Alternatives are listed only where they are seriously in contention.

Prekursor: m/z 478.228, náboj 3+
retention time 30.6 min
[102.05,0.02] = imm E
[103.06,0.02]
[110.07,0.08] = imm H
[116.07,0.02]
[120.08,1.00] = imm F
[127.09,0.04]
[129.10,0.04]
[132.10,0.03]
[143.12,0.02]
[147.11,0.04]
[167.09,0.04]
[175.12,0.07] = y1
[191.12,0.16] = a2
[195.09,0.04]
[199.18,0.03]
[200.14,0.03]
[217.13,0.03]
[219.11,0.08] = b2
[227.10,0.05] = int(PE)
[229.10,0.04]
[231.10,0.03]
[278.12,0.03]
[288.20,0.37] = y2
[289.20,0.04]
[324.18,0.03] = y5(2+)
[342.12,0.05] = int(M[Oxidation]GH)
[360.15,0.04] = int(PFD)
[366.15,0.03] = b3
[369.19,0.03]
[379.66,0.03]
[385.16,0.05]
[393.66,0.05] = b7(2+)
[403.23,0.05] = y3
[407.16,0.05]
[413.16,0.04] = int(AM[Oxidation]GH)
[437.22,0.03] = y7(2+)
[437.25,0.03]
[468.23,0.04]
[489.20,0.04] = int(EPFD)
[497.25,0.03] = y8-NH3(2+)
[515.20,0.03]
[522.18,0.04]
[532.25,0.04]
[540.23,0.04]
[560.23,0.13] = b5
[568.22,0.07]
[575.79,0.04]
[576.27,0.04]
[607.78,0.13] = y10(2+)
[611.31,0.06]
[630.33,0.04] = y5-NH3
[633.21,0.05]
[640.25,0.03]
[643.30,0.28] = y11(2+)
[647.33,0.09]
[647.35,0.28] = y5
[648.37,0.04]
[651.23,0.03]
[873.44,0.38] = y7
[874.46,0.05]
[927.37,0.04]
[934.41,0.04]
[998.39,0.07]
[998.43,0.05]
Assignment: FAM[Oxidation]GHPEPFDLR
Match probability: 99%
Could also be: none found
Modifications: oxidation on M3; Monoisotopic mass: 1431.6605 Da; Precursor neutral mass: 1431.662 Da; Residues whose order the peaks leave open: G4-H5, P6-E7, P8-F9

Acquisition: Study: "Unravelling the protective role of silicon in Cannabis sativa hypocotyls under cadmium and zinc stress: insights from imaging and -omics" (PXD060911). Origin (species): Cannabis sativa. The study asks how cadmium and zinc stress affect bast fibre formation in young hemp hypocotyls, and whether silicon protects against them. Plants were grown as control, silicon alone, cadmium, cadmium plus silicon, zinc, and zinc plus silicon, with 4 biological replicates each. Hypocotyl cell wall proteins were extracted in fractions and analysed by proteomics alongside microscopy. The sample: material: hypocotyl; treatment: cadmium + silicon. Cleaved with trypsin. Fragmentation was carried out by CID, with TripleTOF 6600 as the instrument.